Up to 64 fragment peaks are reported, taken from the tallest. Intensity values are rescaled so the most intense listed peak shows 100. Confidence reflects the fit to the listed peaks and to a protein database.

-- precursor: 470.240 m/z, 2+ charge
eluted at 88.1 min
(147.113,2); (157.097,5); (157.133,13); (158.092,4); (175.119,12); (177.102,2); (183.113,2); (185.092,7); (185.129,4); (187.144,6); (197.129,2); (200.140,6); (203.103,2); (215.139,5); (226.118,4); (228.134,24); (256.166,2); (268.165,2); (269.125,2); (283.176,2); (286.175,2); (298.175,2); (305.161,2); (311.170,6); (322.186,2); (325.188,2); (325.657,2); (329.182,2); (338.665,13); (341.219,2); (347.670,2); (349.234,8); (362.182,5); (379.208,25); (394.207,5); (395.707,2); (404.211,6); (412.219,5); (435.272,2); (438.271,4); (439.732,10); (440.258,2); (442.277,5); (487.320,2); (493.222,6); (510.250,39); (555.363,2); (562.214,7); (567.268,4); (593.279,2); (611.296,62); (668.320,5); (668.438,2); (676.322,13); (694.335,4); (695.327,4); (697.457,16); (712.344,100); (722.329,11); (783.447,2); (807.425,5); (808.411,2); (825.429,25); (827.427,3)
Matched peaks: 175.119 is y1 | 322.186 is y2 | 379.208 is y3 | 510.250 is y4 | 611.296 is y5 | 712.344 is y6 | 825.429 is y7 | 228.134 is b2 | 329.182 is b3 | 158.092 is y1-NH3 | 305.161 is y2-NH3 | 362.182 is y3-NH3 | 493.222 is y4-NH3 | 694.335 is y6-H2O | 347.670 is y6-H2O^2 | 807.425 is y7-H2O | 404.211 is y7-H2O^2 | 311.170 is b3-H2O | 412.219 is b4-H2O | 200.140 is a2 | 185.092 is int TT-H2O | 187.144 is int LT-CO | 197.129 is int LT-H2O | 203.103 is int TT | 215.139 is int LT
Sequence: (carb)-ALTTMGFR [0.99]
Elemental formula: C40H66N12O12S
Protein match: Sorcin (SRI, P30626)
Position in protein: 128-135
Measured neutral mass: 938.465 Da
Residues the ladder does not order: none

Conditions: Material from Homo sapiens was analysed. The sample: strain: NB4; material: cells; medium: RPMI-1640; method: label-free nanoLC-MS/MS, Q Exactive, Top10 HCD. Cleavage enzyme: trypsin. MS2 fragmentation method: HCD.